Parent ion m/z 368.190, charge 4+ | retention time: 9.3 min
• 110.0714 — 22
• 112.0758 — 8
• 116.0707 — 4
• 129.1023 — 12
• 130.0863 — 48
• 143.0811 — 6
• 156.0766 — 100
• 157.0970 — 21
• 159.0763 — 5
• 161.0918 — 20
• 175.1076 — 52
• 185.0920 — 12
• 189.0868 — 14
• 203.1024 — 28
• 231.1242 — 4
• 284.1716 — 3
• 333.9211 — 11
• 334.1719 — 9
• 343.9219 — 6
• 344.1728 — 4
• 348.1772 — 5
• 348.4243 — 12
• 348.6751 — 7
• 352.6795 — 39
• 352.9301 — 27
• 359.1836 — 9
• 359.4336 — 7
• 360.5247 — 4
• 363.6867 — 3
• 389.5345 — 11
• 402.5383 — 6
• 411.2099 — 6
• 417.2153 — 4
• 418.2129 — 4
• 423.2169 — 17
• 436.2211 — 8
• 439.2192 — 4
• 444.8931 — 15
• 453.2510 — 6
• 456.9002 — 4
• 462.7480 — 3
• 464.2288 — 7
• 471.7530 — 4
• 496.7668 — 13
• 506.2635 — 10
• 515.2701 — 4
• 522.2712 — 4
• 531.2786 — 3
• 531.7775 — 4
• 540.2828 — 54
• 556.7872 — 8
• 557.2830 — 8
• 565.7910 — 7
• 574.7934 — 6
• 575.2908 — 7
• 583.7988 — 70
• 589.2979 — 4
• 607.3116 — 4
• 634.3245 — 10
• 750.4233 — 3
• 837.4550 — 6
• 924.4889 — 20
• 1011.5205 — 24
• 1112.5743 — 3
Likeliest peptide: TTTSSSSRKSYKH, 0.99
Modified residues: none; Molecular formula: C60H100N20O23; Calculated mass: 1468.7270 Da; Intensity explained: 53%; Cleavages seen: 8 of 12; Observed mass: 1468.731 Da; Residues whose order the peaks leave open: S7-Y11
Fragment matches:
110.07	imm. H
156.08	y1
161.09	TS-28 internal
175.11	a2
185.09	b2-18
189.09	TS internal
203.10	b2
284.17	y2
360.52	y9(3+)
363.69	prec-18(4+)
389.53	y10(3+)
423.22	y11(3+)
453.25	y7(2+)
456.90	y12(3+)
496.77	y8(2+)
531.28	y9-18(2+)
531.78	y9-18(2+) M+1
540.28	y9(2+)
574.79	y10-18(2+)
575.29	y10-17(2+)
583.80	y10(2+)
634.32	y11(2+)

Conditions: Organism of origin: Homo sapiens. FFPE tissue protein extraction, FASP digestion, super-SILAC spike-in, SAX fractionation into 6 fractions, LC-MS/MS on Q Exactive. Sample details: material: FFPE prostate tissue; extract: whole cell protein extract; method: super-SILAC spike-in, SAX fractionation, Q Exactive. The technique used to fragment the peptides was HCD.